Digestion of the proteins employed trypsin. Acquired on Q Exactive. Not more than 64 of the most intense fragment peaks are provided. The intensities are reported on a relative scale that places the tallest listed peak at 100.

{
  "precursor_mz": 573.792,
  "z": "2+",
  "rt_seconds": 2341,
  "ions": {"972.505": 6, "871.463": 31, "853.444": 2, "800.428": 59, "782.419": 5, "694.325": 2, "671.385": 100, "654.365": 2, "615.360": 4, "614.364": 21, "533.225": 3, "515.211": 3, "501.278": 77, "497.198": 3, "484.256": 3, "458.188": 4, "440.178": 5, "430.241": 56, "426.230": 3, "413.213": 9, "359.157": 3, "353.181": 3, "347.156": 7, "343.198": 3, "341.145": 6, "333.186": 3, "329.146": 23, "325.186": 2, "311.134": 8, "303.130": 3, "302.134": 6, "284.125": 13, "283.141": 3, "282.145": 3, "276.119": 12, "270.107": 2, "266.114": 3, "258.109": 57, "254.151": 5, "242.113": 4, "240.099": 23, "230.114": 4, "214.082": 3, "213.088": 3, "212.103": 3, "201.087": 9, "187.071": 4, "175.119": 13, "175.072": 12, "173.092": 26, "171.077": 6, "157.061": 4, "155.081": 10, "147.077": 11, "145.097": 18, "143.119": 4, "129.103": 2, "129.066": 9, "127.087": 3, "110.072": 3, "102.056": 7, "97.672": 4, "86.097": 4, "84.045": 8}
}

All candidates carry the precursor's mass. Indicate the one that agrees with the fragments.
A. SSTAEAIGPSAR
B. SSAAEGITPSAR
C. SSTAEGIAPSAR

C

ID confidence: 0.99
Peak labels: y1 at 175.119, y3 at 333.186, y4 at 430.241, y5 at 501.278, y6 at 614.364, y7 at 671.385, y8 at 800.428, y9 at 871.463, y10 at 972.505, b2 at 175.072, b3 at 276.119, b4 at 347.156, b6 at 533.225, y4-NH3 at 413.213, y5-NH3 at 484.256, y8-H2O at 782.419, b2-H2O at 157.061, b3-H2O at 258.109, b4-H2O at 329.146, b5-H2O at 458.188, b6-H2O at 515.211, a2 at 147.077, internal-TA-CO at 145.097, internal-TA-H2O at 155.081, internal-TA at 173.092, internal-EG at 187.071, internal-AE at 201.087, internal-TAE-H2O at 284.125, internal-TAE at 302.134, internal-TAEG at 359.157, immonium E-H2O at 84.045, immonium L/I at 86.097, immonium E at 102.056